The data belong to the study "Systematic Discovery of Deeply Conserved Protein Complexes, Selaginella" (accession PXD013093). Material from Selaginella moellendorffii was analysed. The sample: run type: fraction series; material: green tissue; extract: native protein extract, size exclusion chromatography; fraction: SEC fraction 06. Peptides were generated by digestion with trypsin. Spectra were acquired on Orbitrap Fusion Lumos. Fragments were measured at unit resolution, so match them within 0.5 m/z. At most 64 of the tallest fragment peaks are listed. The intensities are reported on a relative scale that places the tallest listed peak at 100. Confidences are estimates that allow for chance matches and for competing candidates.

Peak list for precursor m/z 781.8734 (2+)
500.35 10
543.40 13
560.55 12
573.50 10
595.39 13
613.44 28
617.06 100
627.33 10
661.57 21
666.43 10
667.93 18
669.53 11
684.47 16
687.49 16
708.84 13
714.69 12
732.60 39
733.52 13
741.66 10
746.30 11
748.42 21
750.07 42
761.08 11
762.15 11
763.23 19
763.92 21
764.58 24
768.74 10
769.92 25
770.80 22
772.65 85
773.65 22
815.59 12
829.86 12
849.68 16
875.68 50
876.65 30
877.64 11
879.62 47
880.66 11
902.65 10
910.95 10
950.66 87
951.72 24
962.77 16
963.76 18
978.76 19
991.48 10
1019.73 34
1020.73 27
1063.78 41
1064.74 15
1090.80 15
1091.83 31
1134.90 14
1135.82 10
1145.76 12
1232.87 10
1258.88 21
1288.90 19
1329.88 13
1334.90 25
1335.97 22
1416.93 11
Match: SPDEALAM[Oxidation]ADQIASK
Probability: 0.99
Other possibilities: none found
Mods: oxidation on M8
Backbone bonds with an ion: 10 of 14
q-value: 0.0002
Order not shown by the fragments: S1-E4, D10-Q11
Fragment matches: 661.57 [y6], 732.60 [y7], 879.62 [y8], 950.66 [y9], 1063.78 [y10], 1134.90 [y11], 500.35 [b5], 613.44 [b6], 684.47 [b7], 902.65 [b9], 1145.76 [b11], 1258.88 [b12], 1329.88 [b13], 1416.93 [b14], 595.39 [b6-H2O], 666.43 [b7-H2O], 772.65 [prec-H2O++], 733.52 [y7 isotope], 880.66 [y8 isotope], 951.72 [y9 isotope], 1064.74 [y10 isotope], 1135.82 [y11 isotope]